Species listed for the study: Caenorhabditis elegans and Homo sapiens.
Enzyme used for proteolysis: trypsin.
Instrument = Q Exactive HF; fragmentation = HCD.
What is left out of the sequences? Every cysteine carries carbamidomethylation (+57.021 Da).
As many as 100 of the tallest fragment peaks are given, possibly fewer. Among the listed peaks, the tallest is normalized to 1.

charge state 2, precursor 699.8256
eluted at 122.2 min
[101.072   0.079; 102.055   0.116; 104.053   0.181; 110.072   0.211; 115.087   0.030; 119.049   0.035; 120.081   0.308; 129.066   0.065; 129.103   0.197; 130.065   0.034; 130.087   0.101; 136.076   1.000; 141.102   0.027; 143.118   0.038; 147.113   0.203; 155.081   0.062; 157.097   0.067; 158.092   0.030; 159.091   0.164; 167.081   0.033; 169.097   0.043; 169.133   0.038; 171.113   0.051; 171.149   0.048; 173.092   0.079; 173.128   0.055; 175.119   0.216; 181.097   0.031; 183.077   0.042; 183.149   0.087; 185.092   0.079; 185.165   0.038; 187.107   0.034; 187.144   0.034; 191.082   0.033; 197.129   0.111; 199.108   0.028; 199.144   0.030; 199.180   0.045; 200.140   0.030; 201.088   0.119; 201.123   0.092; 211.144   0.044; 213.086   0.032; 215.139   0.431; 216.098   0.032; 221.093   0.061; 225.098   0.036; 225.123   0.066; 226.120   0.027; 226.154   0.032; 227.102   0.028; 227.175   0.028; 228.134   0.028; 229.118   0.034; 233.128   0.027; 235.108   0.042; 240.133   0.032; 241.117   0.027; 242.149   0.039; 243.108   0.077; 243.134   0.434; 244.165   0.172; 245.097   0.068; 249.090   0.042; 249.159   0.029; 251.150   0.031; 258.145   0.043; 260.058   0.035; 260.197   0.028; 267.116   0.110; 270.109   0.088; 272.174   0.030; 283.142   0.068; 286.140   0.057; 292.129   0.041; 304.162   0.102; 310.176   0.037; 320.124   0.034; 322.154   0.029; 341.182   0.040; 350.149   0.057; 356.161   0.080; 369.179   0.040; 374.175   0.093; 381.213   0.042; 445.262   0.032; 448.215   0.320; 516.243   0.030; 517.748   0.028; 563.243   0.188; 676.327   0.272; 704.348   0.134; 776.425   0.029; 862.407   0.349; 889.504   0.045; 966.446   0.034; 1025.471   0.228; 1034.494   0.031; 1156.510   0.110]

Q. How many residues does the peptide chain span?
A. The peptide has 11 residues.

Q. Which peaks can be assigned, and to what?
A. 175.119 [y1 +R] | 304.162 [y2 +E] | 448.215 [y4 +GS] | 563.243 [y5 +D] | 676.327 [y6 +I] | 862.407 [y7 +W] | 1025.471 [y8 +Y] | 1156.510 [y9 +M] | 243.134 [b2 +EL] | 374.175 [b3 +M] | 158.092 [y1-17] | 225.123 [b2-18] | 356.161 [b3-18] | 102.055 [a1] | 215.139 [a2] | 201.123 [int. ID-28] | 229.118 [int. ID] | 286.140 [int. IDG] | 322.154 [int. YW-28] | 350.149 [int. YW] | 104.053 [M immonium] | 136.076 [Y immonium] | 159.091 [W immonium]

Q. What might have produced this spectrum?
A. ELMYWIDGSER
How sure: firm